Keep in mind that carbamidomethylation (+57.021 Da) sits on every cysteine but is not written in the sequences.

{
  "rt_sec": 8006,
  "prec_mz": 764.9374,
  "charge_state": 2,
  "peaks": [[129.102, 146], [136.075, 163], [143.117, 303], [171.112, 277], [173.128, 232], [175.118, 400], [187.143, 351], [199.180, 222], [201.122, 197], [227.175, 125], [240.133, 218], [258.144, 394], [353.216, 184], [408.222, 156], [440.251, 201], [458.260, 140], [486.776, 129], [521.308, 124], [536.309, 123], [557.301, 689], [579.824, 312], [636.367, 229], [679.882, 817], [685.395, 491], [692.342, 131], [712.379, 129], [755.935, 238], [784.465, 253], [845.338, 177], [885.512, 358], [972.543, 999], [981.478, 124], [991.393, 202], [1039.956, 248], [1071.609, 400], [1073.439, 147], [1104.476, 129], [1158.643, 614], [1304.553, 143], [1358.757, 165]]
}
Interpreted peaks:
972.543 y9
679.882 y13(2+)
557.301 y5
1158.643 y11
685.395 y6
175.118 y1
1071.609 y10
258.144 b3
885.512 y8
579.824 y11(2+)
143.117 a2
171.112 b2
784.465 y7
755.935 precursor-H2O(2+)
173.128 internal SL-CO
636.367 y12(2+)
240.133 b3-H2O
440.251 b5-H2O
201.122 internal SL
353.216 b4-H2O
1358.757 y13
458.260 b5
486.776 y9(2+)
536.309 y10(2+)
Top hit: AVSLSVSTVKPLGDR 0.99
Monoisotopic mass: 1527.8621 Da | Intensity explained: 75% | Peptide ends: one end was not made by the enzyme | Residues the ladder does not order: A1-V2, P11-D14

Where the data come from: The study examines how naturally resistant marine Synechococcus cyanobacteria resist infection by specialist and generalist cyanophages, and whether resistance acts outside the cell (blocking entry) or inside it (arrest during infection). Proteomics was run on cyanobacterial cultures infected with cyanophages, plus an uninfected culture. Proteins were cut into peptides with trypsin. The mass spectrometer used was Q Exactive, with HCD as the fragmentation method.